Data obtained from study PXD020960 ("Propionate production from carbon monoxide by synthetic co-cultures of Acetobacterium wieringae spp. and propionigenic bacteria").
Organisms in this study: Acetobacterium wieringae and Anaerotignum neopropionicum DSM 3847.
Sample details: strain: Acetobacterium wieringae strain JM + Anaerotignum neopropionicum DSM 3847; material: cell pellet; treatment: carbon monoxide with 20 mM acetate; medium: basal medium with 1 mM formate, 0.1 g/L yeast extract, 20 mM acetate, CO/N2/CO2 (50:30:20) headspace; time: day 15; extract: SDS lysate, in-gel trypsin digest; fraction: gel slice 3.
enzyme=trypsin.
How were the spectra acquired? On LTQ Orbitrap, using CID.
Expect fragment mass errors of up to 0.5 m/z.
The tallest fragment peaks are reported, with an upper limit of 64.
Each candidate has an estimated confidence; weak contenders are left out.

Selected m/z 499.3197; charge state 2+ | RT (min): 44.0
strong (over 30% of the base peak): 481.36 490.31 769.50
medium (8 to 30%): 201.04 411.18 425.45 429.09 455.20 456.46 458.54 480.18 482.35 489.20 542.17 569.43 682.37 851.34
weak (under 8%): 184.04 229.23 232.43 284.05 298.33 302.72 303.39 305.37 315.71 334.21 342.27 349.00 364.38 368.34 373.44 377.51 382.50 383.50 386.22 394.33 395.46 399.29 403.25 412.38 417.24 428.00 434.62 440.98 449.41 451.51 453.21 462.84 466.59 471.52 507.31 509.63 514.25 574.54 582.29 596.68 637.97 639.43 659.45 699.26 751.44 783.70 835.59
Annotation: 456.46: y4, 569.43: y5, 682.37: y6, 769.50: y7, 429.09: b4, 542.17: b5, 639.43: b6, 851.34: b8, 751.44: y7-H2O, 411.18: b4-H2O, 201.04: a2, 490.31: p-H2O++
Proposed peptides: {"DLSIIPVLK": "confident"}
Modified residues: none
Chemical formula: C47H84N10O13
Calculated monoisotopic mass: 996.6219 Da
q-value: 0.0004
Protein match: Phospho-2-dehydro-3-deoxyheptonate aldolase (aroF, A0A136WFW4)
Residues: 250-258
Organism: Anaerotignum neopropionicum
Neutral mass: 996.625 Da
Cleavage: one end was not made by the enzyme